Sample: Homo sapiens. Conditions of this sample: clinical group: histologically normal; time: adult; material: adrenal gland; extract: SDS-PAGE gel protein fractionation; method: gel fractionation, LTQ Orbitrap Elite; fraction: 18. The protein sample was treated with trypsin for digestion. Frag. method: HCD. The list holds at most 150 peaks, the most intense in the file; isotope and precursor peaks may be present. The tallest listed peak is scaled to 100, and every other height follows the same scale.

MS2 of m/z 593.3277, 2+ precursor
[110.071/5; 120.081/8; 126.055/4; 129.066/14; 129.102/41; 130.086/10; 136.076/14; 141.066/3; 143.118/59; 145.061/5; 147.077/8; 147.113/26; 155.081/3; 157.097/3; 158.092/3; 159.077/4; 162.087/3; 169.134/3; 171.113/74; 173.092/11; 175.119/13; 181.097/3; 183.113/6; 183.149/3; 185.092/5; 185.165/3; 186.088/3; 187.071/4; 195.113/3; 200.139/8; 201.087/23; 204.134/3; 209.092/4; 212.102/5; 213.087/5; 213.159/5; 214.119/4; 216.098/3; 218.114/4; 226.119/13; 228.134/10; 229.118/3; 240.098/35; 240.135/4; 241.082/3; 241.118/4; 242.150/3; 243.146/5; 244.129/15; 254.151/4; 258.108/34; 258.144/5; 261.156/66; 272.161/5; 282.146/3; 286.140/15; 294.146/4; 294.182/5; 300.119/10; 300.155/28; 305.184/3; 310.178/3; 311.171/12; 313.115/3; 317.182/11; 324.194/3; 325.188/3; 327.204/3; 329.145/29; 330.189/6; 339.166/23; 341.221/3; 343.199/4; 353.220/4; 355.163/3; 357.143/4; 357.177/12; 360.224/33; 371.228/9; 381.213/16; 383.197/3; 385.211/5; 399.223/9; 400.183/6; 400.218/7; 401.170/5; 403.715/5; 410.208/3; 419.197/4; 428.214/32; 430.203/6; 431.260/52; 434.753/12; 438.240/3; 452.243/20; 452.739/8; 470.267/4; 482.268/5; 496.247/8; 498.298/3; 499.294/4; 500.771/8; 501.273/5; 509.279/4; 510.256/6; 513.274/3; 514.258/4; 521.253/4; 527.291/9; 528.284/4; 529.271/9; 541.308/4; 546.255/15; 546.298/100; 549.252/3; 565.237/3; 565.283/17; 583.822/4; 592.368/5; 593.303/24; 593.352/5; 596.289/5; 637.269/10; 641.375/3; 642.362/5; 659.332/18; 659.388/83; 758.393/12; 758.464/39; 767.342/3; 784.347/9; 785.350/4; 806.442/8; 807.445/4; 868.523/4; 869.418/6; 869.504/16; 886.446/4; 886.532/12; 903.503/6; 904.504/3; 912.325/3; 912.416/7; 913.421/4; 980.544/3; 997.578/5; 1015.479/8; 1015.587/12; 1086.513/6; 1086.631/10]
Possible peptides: {"VAEQVLN[+0.9840]AVNK": 0.99}
Mods: deamidation on N7; Theoretical neutral mass: 1184.6401 Da; Precursor mass error: +0.6 ppm; Explained intensity: 35%; Backbone bonds with an ion: 8 of 10; Source protein: Retinoid-inducible serine carboxypeptidase (SCPEP1, Q9HB40)
Ion assignments:
147.113: y1
261.156: y2
360.224: y3
431.260: y4
330.189: y6²⁺
171.113: b2
300.155: b3
428.214: b4
129.102: y1-H2O
130.086: y1-NH3
243.146: y2-H2O
244.129: y2-NH3
343.199: y3-NH3
282.146: b3-H2O
410.208: b4-H2O
510.256: b5-NH3
143.118: a2
272.161: a3
400.218: a4
286.140: int(N[+0.9840]AV)
329.145: int(AEQ)
339.166: int(EQV-H2O)
341.221: int(QVL)
357.177: int(EQV)
399.223: int(VLN[+0.9840]A)
400.183: int(N[+0.9840]AVN)